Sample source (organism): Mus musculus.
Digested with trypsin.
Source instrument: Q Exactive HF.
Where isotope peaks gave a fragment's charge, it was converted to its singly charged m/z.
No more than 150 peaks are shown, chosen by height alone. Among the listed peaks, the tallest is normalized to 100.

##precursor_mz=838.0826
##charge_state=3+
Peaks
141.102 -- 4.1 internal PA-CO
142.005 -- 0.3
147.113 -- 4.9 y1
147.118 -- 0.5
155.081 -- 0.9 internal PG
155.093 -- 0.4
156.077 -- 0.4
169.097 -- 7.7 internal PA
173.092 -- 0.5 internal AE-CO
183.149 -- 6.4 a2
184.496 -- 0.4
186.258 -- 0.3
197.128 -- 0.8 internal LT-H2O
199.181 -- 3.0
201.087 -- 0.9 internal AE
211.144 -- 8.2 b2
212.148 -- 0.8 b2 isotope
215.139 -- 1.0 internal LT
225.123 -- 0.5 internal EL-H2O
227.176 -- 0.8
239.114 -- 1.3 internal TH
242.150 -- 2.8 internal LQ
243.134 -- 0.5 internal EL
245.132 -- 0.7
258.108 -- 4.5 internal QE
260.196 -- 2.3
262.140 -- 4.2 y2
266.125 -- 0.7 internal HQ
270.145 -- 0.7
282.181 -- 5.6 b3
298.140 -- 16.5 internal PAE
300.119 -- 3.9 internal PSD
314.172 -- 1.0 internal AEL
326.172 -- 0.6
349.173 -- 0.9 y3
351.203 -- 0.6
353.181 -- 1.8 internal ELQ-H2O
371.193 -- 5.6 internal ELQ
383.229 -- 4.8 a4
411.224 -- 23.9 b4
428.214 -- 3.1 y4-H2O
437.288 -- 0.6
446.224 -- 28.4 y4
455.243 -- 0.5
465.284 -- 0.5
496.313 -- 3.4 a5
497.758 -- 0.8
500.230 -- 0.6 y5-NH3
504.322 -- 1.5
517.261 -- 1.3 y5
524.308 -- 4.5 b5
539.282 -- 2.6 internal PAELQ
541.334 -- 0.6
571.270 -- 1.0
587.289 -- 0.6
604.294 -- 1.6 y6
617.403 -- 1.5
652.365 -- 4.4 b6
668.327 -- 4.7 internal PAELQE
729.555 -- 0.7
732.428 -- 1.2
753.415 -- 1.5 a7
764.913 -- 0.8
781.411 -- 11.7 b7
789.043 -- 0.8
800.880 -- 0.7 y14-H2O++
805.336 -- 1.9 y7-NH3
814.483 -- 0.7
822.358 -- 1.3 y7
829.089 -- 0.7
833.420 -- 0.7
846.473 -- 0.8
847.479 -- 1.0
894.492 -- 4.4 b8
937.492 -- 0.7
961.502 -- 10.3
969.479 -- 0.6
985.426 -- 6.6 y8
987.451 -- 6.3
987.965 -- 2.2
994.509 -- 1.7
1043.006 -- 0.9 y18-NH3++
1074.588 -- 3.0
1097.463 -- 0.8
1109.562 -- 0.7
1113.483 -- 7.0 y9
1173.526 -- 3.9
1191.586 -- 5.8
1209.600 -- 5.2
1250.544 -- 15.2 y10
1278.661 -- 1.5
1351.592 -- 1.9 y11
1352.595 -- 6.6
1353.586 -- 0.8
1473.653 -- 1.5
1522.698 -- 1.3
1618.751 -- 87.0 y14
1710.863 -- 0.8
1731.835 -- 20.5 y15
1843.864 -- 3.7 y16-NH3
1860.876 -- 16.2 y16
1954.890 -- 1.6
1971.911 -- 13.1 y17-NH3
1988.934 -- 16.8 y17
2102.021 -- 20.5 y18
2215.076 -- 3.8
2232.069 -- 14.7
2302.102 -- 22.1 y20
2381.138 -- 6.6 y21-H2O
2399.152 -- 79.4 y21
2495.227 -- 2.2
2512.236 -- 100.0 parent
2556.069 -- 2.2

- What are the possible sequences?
    LPAELQELPGLTHQYW(diox)SAPSDK [fairly confident, 90%]

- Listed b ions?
  b2, b3, b4, b5, b6, b7 and b8.